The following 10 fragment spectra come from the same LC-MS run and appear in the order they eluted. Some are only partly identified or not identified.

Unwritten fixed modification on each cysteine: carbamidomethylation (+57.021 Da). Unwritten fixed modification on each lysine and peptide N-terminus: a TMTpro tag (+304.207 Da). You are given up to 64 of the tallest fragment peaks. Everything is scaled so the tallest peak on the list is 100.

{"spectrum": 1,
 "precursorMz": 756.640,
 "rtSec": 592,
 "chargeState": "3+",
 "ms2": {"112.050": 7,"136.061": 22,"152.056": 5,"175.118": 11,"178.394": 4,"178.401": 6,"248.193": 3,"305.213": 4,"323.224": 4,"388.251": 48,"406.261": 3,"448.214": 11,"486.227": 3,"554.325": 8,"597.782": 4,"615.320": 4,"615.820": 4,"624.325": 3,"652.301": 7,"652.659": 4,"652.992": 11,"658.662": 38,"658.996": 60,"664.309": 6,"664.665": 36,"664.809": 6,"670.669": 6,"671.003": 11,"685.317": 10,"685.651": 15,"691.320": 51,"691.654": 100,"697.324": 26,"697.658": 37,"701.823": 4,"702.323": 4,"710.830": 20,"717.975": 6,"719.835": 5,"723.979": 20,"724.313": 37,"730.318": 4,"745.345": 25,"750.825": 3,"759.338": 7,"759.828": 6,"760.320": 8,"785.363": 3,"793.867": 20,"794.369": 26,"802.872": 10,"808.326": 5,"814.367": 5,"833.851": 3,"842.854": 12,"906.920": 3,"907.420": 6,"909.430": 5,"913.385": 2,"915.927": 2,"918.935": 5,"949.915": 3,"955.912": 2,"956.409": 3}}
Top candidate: T[Phospho]PS[Phospho]PESHRS[Phospho]PAEGSER (prob. 85%); else other (prob. 15%)
Peaks accounted for:
ion	m/z
parent-H3PO4^3+ isotope	724.313
y7	745.345
y13-H3PO4^2+	710.830
parent-H3PO4^3+	723.979
y15-H3PO4^2+	842.854
y4	448.214
y1	175.118
b3-H3PO4	652.301
y8-H3PO4	814.367
tag ion	305.213
y11-H3PO4^2+	597.782
b1	486.227

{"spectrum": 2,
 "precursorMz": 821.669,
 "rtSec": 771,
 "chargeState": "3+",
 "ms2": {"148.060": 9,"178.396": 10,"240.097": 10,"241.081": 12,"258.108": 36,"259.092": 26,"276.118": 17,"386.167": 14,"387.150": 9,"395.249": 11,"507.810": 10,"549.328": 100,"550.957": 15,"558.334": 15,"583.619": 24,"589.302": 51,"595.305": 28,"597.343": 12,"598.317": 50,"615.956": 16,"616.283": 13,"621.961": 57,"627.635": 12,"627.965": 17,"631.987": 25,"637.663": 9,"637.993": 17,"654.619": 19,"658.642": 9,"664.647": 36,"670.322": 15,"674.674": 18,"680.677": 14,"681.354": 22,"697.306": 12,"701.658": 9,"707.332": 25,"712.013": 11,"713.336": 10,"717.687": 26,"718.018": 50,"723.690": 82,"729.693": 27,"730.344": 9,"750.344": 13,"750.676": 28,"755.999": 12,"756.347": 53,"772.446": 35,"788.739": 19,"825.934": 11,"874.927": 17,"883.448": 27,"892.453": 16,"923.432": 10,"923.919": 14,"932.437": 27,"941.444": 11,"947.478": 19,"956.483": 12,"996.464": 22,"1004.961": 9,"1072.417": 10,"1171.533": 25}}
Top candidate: SQIRS[Phospho]RT[Phospho]PS[Phospho]ASNDDQQE (prob. 55%); else S[Phospho]QIRSRT[Phospho]PS[Phospho]ASNDDQQE (prob. 35%); else SQIRS[Phospho]RT[Phospho]PSAS[Phospho]NDDQQE (prob. 5%)
Peaks accounted for (first sequence):
ion	m/z
b7-H3PO4^2+	598.317
y2-H2O	258.108
y2-NH3	259.092
y2	276.118
y3-H2O	386.167
b13-H3PO4^2+	923.919
b5	956.483
b4^2+	395.249
b6-H3PO4^2+	507.810
y10-H3PO4	1072.417
y3-NH3	387.150
y1	148.060
b9-H3PO4^2+	730.344

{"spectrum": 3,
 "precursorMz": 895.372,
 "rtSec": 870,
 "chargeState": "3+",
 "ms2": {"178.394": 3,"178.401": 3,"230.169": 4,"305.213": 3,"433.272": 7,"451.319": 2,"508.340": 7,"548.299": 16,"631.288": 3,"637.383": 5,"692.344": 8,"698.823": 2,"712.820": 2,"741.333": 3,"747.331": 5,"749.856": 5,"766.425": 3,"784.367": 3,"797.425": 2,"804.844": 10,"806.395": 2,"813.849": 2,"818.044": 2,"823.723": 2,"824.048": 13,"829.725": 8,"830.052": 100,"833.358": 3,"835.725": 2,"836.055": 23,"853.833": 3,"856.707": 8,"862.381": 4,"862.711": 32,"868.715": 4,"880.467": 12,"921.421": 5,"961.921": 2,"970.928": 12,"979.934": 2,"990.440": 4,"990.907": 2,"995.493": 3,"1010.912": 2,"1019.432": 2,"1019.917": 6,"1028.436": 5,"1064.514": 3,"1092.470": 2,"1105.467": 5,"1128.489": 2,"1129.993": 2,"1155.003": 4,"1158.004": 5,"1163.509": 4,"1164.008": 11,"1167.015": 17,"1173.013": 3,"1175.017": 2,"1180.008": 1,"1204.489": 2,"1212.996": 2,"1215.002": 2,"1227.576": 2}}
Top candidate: QN[Deamidated]GS[Phospho]NDSDRYS[Phospho]DNEEGK (prob. 90%)
Peaks accounted for:
ion	m/z
parent-H3PO4^3+	862.711
b2	548.299
y5	880.467
y9-H3PO4^2+	692.344
y2	508.340
b1	433.272
y15-H3PO4^2+	1019.917
b8-H3PO4	1105.467
y10-H3PO4^2+	749.856
y3	637.383
b7-H3PO4	990.440
b12-H3PO4^2+	853.833
y6	995.493
y7-H3PO4	1064.514
b9-H3PO4^2+	631.288
tag ion	305.213
y4	766.425
y9^2+	741.333
y11-H2O^2+	833.358
y8-H3PO4	1227.576
y1	451.319
b10-H3PO4^2+	712.820

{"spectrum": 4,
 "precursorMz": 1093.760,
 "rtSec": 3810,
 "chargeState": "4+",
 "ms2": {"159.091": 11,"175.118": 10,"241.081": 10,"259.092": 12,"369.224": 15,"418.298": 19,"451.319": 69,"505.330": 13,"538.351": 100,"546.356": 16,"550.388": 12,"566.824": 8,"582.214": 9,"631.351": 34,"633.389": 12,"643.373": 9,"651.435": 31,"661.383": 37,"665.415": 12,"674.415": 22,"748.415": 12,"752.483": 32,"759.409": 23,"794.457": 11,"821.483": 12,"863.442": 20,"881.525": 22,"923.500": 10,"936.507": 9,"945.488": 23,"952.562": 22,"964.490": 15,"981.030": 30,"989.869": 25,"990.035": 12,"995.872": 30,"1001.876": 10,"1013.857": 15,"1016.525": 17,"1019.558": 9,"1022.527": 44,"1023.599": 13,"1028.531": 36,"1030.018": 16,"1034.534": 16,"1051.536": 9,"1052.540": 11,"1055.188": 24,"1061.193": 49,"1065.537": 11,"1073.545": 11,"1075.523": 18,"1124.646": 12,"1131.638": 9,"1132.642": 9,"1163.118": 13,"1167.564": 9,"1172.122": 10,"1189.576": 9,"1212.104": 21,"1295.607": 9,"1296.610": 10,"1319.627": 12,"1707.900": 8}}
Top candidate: SLQDDTEPENGS[Phospho]DISSAENEQTEADQATAAETLSK with an M+2 precursor (prob. 25%); else SLQDDTEPENGSDIS[Phospho]SAENEQTEADQATAAETLSK with an M+2 precursor (prob. 25%); else SLQDDTEPENGSDISS[Phospho]AENEQTEADQATAAETLSK with an M+2 precursor (prob. 20%); else SLQDDTEPENGSDISSAENEQT[Phospho]EADQATAAETLSK with an M+2 precursor (prob. 10%); else other (prob. 20%)
Peaks accounted for (first sequence):
ion	m/z
y2	538.351
y1	451.319
y4	752.483
y3	651.435
y5	881.525
y6	952.562
b5	863.442
b7-H2O	1075.523
b6	964.490
b2	505.330
y7	1023.599
b9	1319.627
b4	748.415
y8	1124.646
b3	633.389

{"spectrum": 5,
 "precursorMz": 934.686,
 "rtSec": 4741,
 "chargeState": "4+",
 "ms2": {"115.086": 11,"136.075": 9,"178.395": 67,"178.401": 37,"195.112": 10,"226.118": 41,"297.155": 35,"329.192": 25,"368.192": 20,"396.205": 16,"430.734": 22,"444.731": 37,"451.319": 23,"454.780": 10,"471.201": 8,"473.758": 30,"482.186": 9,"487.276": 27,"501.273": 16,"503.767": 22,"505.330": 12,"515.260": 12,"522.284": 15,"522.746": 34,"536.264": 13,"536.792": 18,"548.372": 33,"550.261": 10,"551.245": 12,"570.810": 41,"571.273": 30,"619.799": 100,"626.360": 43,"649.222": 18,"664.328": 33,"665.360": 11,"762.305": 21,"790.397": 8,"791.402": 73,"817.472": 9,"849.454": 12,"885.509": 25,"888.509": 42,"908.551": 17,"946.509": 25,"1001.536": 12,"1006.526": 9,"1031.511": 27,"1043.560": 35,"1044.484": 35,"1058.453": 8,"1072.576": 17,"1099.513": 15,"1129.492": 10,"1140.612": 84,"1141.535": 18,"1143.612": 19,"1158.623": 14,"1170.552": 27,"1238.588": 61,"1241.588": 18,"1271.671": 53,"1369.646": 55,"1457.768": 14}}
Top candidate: TVCGS[Phospho]PLAAQPS[Phospho]PSAELPQAAPPPPGS[Phospho]PSLPGR (prob. 65%); else TVCGS[Phospho]PLAAQPSPS[Phospho]AELPQAAPPPPGS[Phospho]PSLPGR (prob. 20%)
Peaks accounted for (first sequence):
ion	m/z
y12^2+	619.799
y12-H3PO4	1140.612
b5-H3PO4	791.402
y12	1238.588
b10	1369.646
b10-H3PO4	1271.671
y6	626.360
internal-QP	226.118
y12-H3PO4^2+	570.810
internal-AQP	297.155
y10	1044.484
y11-H3PO4	1043.560
y10^2+	522.746
y10-H3PO4^2+	473.758
y11^2+	571.273
b8	1170.552
y10-H3PO4	946.509
y3	329.192
internal-AAQP	368.192
b9-H3PO4	1143.612
b9	1241.588
y11	1141.535
internal-PS[Phospho]PSAE	649.222
b8-H3PO4	1072.576
y11-H3PO4^2+	522.284
b7	1099.513
b2	505.330
b7-H3PO4	1001.536
y9-H3PO4	849.454
b3	665.360
internal-PP	195.112

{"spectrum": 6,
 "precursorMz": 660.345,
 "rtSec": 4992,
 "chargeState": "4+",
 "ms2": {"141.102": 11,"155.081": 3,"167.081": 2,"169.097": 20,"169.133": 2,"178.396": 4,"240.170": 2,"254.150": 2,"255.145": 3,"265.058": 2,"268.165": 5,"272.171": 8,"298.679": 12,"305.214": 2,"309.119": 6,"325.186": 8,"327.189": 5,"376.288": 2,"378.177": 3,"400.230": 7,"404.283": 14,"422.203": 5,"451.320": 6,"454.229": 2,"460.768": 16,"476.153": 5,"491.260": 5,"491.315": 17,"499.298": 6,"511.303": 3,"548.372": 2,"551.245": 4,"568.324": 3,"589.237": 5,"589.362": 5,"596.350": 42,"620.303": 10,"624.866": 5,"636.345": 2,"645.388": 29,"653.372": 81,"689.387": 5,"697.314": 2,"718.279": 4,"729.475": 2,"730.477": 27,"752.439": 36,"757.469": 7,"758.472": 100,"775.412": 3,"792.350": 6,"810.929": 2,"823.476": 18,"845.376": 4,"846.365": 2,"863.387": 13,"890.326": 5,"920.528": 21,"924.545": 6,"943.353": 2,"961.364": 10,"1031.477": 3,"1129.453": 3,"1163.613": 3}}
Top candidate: VSPGLPS[Phospho]PNLEN[Deamidated]GAPAVGPVQPR (prob. 90%)
Peaks accounted for:
ion	m/z
b5	758.472
y6	653.372
y5	596.350
y7	752.439
b4	645.388
a5	730.477
y9	920.528
internal-AP	169.097
y8	823.476
b2	491.315
y9^2+	460.768
b1	404.283
y5^2+	298.679
internal-AP-CO	141.102
y2	272.171
internal-PNL	325.186
y3	400.230
y4	499.298
b7-H3PO4	924.545
y6^2+	327.189
internal-PGL	268.165
internal-PS[Phospho]PNL	589.237
internal-PS[Phospho]PN	476.153
internal-PS[Phospho]PNLE	718.279
y12	1163.613
y2-NH3	255.145
internal-PG	155.081
y6-NH3	636.345
a1	376.288
internal-PNLE	454.229
internal-VGP	254.150
internal-PS[Phospho]	265.058
tag ion	305.214

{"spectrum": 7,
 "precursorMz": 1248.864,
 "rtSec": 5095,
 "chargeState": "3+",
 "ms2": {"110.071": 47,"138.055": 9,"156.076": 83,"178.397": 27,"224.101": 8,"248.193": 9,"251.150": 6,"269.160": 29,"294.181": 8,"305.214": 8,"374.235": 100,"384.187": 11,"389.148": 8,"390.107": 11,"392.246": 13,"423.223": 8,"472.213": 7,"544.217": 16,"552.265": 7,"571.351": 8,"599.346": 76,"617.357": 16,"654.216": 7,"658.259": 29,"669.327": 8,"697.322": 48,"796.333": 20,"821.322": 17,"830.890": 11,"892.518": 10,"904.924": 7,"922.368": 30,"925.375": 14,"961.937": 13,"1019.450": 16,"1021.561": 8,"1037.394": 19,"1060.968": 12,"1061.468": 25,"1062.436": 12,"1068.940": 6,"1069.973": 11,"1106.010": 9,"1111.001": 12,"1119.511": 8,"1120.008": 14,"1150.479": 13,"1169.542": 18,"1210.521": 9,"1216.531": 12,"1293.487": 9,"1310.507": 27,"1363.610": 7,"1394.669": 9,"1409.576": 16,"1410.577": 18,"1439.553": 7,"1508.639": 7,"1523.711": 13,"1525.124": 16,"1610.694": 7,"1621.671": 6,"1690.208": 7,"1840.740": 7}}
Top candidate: S[Phospho]PQPPVEEEDEHFDDTVVCLDTYNCDLH (prob. 99%)
Peaks accounted for:
ion	m/z
y1	156.076
b3-H3PO4	599.346
b3	697.322
immonium H	110.071
y7	922.368
y2	269.160
y5	658.259
y10	1310.507
y8	1037.394
y11 isotope	1410.577
y6	821.322
y11	1409.576
y4	544.217
b15-H3PO4^2+	1019.450
b17-H3PO4^2+ isotope	1120.008
b11-H3PO4	1523.711
y9	1150.479
b14-H3PO4^2+	961.937
y17^2+	1062.436
y3	384.187
internal-NCD	390.107
b12-H3PO4^2+	830.890
b16-H3PO4^2+	1069.973
b6-H3PO4	892.518
y10-NH3	1293.487
b10-H3PO4	1394.669
internal-CLD	389.148
internal-PPVE	423.223
tag ion	305.214
b17-H3PO4^2+	1119.511
internal-PPV	294.181
b7-H3PO4	1021.561
a3	669.327
y12	1508.639
internal-PPVEE	552.265
b1	472.213
y2-H2O	251.150

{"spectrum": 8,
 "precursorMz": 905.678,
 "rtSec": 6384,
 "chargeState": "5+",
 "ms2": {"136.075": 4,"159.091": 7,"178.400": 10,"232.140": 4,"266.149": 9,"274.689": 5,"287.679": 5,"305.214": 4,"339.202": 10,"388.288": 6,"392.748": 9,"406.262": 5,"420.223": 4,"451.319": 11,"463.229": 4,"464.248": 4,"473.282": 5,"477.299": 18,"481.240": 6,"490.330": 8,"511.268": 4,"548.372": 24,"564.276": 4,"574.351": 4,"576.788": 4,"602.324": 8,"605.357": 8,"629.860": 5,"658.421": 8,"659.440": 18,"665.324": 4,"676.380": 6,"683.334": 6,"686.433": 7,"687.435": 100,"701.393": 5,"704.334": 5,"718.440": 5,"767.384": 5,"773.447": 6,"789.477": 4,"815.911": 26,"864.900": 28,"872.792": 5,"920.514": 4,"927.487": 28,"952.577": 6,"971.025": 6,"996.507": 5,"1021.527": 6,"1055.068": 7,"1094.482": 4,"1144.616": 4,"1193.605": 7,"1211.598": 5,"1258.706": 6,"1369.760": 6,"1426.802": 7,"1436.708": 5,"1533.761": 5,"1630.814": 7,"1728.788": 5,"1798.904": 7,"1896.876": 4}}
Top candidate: TAPLPPASQTTPLQMALN[Deamidated]GKPAPPPQSQS[Phospho]PEVEQLGR with an M+1 precursor (prob. 80%); else TAPLPPASQTTPLQMALNGKPAPPPQSQS[Phospho]PEVEQLGR with an M+2 precursor (prob. 5%)
Peaks accounted for (first sequence):
ion	m/z
b4	687.435
y15^2+	864.900
y8	927.487
y15-H3PO4^2+	815.911
b2	477.299
a4	659.440
internal-PLQ	339.202
internal-PPA	266.149
internal-GK	490.330
internal-GKPA	658.421
internal-N[Deamidated]GK	605.357
y5	602.324
y15-H3PO4	1630.814
y19^2+	1193.605
b7	952.577
internal-PPASQ	481.240
b11	1369.760
internal-LN[Deamidated]GK	718.440
y15	1728.788
y9-H3PO4	996.507
y14-H3PO4^2+	767.384
y13-H3PO4	1436.708
y4	473.282
y11-H3PO4	1211.598
y14-H3PO4	1533.761
y6	701.393
b1	406.262
y2	232.140
tag ion	305.214
b3	574.351
y8^2+	464.248
internal-PPPQ	420.223
y9	1094.482
y17	1896.876
y19-H3PO4^2+	1144.616

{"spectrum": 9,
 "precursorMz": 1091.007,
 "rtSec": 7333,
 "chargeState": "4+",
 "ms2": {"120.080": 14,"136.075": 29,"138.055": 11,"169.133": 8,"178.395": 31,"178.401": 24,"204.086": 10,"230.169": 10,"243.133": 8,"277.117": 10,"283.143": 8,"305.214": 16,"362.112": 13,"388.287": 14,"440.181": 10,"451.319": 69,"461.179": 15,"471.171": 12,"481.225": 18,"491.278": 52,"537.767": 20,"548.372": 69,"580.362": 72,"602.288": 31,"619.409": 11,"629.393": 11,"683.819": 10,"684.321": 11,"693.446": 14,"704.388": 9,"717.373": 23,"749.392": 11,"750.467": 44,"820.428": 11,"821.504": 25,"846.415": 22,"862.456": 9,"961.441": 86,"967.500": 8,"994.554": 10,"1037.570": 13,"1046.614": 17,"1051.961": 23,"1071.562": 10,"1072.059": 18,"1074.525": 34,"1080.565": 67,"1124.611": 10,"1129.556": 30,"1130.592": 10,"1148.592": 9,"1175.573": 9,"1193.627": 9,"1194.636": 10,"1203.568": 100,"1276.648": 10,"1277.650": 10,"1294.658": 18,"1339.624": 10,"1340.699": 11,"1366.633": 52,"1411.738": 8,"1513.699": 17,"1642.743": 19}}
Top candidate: GEPEEDLEYFECSNVPVSTINHAFS[Phospho]SSEAGIEK with an M+1 precursor (prob. 80%); else GEPEEDLEYFECSN[Deamidated]VPVSTINHAFS[Phospho]SSEAGIEK (prob. 10%)
Peaks accounted for (first sequence):
ion	m/z
b8	1203.568
b6	961.441
y2	580.362
y1	451.319
y18-H3PO4^2+	1080.565
b9	1366.633
b2	491.278
y4	750.467
b7	1074.525
y18^2+	1129.556
immonium Y	136.075
y5	821.504
b4	717.373
b5	846.415
b11	1642.743
b10	1513.699
tag ion	305.214
internal-CSNV	461.179
y3	693.446
immonium F	120.080
internal-CSN	362.112
y7	1037.570
internal-PEED	471.171
y10-H3PO4	1340.699
y8	1124.611
y9-H3PO4 isotope	1194.636
internal-FE	277.117
internal-EYF	440.181
a8	1175.573
y9-H3PO4	1193.627
y11-H3PO4	1411.738
internal-LE	243.133

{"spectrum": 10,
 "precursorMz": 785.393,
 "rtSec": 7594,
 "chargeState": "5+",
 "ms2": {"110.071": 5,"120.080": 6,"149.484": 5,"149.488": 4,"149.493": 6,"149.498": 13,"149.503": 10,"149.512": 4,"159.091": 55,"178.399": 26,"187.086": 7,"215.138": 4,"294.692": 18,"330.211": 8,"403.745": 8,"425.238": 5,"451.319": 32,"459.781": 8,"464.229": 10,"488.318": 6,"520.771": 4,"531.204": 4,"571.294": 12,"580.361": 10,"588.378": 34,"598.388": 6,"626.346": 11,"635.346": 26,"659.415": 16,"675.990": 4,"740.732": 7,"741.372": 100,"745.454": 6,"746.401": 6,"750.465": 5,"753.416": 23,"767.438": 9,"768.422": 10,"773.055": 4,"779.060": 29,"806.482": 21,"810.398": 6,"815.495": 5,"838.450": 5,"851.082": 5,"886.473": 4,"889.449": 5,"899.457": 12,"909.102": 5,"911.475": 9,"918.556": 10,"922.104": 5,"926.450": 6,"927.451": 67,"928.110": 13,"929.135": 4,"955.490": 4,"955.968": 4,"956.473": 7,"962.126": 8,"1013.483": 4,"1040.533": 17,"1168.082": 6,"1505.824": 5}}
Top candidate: SSFDWLTGSSTDPLVDHTS[Phospho]PSSDSLLFAHK (prob. 85%); else other (prob. 15%)
Peaks accounted for:
ion	m/z
b4	741.372
b5	927.451
immonium W	159.091
y2	588.378
y1	451.319
y18^3+	779.060
y11^2+	753.416
y4	806.482
y2^2+	294.692
b6	1040.533
y3	659.415
y23^3+	928.110
a5	899.457
b3	626.346
y3^2+	330.211
y4^2+	403.745
y14^2+ isotope	956.473
y18^2+	1168.082
immonium F	120.080
y22^3+	909.102
internal-DPLV	425.238
y20^3+	851.082
immonium H	110.071
y11	1505.824
y13-H3PO4^2+	838.450
internal-LT	215.138
y15^2+	1013.483
y14^2+	955.968
y15^3+	675.990

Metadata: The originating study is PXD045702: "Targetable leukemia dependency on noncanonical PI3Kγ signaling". Sample origin: Homo sapiens. Recorded for this sample: extract: phosphopeptide enrichment (Fe-NTA). Proteolysis was carried out with trypsin. Instrument: Orbitrap Fusion Lumos; fragmentation: HCD.